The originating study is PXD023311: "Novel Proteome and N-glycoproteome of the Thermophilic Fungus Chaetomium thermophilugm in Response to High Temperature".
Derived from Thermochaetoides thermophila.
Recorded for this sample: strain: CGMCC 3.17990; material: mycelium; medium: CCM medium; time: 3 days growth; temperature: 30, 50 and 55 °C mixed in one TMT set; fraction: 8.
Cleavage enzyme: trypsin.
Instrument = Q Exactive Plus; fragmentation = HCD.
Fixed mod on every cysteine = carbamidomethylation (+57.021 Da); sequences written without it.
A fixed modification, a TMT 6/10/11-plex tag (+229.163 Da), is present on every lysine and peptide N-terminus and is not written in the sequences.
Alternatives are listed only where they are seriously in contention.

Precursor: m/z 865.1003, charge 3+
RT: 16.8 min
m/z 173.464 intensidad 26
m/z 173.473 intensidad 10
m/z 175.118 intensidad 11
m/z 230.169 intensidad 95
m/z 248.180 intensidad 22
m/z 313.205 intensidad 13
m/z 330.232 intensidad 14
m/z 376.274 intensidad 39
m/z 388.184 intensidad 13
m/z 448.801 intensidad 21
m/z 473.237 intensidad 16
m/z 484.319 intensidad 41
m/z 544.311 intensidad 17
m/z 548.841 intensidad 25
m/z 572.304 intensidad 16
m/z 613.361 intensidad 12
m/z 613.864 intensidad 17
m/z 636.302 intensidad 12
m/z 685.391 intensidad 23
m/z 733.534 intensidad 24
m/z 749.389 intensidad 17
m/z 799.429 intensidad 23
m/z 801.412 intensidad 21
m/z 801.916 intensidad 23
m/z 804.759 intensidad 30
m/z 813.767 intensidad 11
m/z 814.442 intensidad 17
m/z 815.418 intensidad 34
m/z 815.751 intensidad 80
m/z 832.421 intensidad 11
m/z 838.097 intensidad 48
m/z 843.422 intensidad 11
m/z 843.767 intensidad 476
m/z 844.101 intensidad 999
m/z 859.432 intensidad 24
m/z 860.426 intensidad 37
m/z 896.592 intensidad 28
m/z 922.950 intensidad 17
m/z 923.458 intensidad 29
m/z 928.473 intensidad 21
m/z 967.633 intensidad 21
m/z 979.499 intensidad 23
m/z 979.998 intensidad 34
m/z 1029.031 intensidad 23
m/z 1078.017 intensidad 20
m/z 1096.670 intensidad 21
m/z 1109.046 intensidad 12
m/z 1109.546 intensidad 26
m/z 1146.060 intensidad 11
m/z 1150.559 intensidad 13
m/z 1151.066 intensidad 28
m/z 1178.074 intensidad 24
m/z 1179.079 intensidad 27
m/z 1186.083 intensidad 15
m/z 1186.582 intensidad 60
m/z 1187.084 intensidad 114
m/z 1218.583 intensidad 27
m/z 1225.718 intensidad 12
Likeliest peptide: M[Oxidation]CVLNESCEEEAYKK
How sure: 0.90
Mods: oxidation on M1
Calculated mass: 2592.2842 Da
Mass error: -2.0 ppm
Matched intensity: 75%
Backbone bonds with an ion: 11 of 14
Source protein: 40S ribosomal protein S12 (CTHT_0070080, G0SHH9)
Organism: Chaetomium thermophilum
Measured neutral mass: 2592.279 Da
Fragment ions:
m/z 173.464 intensidad 26 [unknown]
m/z 173.473 intensidad 10 [unknown]
m/z 175.118 intensidad 11 [unknown]
m/z 230.169 intensidad 95 [cleaved tag]
m/z 248.180 intensidad 22 [unknown]
m/z 313.205 intensidad 13 [unknown]
m/z 330.232 intensidad 14 [unknown]
m/z 376.274 intensidad 39 [y(1)]
m/z 388.184 intensidad 13 [unknown]
m/z 448.801 intensidad 21 [y(3)^2]
m/z 473.237 intensidad 16 [b(2)-64]
m/z 484.319 intensidad 41 [y(4)^2]
m/z 544.311 intensidad 17 [unknown]
m/z 548.841 intensidad 25 [y(5)^2]
m/z 572.304 intensidad 16 [b(3)-64]
m/z 613.361 intensidad 12 [y(6)^2]
m/z 613.864 intensidad 17 [y(6)^2 iso1]
m/z 636.302 intensidad 12 [b(3)]
m/z 685.391 intensidad 23 [b(4)-64]
m/z 733.534 intensidad 24 [y(2)]
m/z 749.389 intensidad 17 [b(4)]
m/z 799.429 intensidad 23 [b(5)-64]
m/z 801.412 intensidad 21 [y(9)^2]
m/z 801.916 intensidad 23 [y(9)^2 iso1]
m/z 804.759 intensidad 30 [unknown]
m/z 813.767 intensidad 11 [unknown]
m/z 814.442 intensidad 17 [unknown]
m/z 815.418 intensidad 34 [unknown]
m/z 815.751 intensidad 80 [unknown]
m/z 832.421 intensidad 11 [unknown]
m/z 838.097 intensidad 48 [unknown]
m/z 843.422 intensidad 11 [unknown]
m/z 843.767 intensidad 476 [prec-64^3]
m/z 844.101 intensidad 999 [prec-64^3 iso1]
m/z 859.432 intensidad 24 [prec-17^3]
m/z 860.426 intensidad 37 [unknown]
m/z 896.592 intensidad 28 [y(3)]
m/z 922.950 intensidad 17 [y(11)^2]
m/z 923.458 intensidad 29 [y(11)^2 iso1]
m/z 928.473 intensidad 21 [b(6)-64]
m/z 967.633 intensidad 21 [y(4)]
m/z 979.499 intensidad 23 [y(12)^2]
m/z 979.998 intensidad 34 [y(12)^2 iso1]
m/z 1029.031 intensidad 23 [y(13)^2]
m/z 1078.017 intensidad 20 [unknown]
m/z 1096.670 intensidad 21 [y(5)]
m/z 1109.046 intensidad 12 [y(14)^2]
m/z 1109.546 intensidad 26 [y(14)^2 iso1]
m/z 1146.060 intensidad 11 [unknown]
m/z 1150.559 intensidad 13 [unknown]
m/z 1151.066 intensidad 28 [unknown]
m/z 1178.074 intensidad 24 [unknown]
m/z 1179.079 intensidad 27 [unknown]
m/z 1186.083 intensidad 15 [unknown]
m/z 1186.582 intensidad 60 [unknown]
m/z 1187.084 intensidad 114 [unknown]
m/z 1218.583 intensidad 27 [unknown]
m/z 1225.718 intensidad 12 [y(6)]